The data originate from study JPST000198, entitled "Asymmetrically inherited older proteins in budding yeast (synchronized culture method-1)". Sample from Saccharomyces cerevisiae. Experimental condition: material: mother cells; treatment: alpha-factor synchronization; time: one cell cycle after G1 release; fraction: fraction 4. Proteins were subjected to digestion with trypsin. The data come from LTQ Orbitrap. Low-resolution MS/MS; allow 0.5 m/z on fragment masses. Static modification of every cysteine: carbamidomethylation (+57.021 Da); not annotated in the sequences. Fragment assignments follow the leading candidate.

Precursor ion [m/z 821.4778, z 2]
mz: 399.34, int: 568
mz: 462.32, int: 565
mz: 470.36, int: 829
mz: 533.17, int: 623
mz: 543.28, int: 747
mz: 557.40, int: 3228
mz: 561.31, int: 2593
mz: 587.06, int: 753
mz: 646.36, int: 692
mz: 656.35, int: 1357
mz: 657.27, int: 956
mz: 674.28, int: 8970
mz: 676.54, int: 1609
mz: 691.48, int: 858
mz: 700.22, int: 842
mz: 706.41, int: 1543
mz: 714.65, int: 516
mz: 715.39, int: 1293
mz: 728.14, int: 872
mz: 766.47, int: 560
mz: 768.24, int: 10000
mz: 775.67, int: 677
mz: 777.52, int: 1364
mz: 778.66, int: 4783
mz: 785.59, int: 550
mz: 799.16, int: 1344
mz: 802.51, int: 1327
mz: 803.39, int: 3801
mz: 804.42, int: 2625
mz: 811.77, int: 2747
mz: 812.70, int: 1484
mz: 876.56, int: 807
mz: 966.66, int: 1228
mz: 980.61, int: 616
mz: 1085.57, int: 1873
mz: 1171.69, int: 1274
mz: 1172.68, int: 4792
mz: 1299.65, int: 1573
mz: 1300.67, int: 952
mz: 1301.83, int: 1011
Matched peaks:
676.54: y6
775.67: y7
876.56: y8
1172.68: y11
587.06: y11 2+
1301.83: y12
715.39: y13 2+
470.36: b4
766.47: b7
966.66: b9
Sequences that fit:
1. VIQEPQATVLPVVDK[Label:13C(6)], good, 85%
2. something unlisted, speculative, 15%
PTMs: a heavy SILAC label on K15 | Formula: C68[13C]6H126N18O23 | Error: -2.1 ppm | Matched intensity: 18% | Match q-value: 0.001 | Protein match: Ubiquitin carboxyl-terminal hydrolase 3 (UBP3, Q01477) | Protein's organism: Saccharomyces cerevisiae | Residues the ladder does not order: V1-I2, P5-A7, L10-K15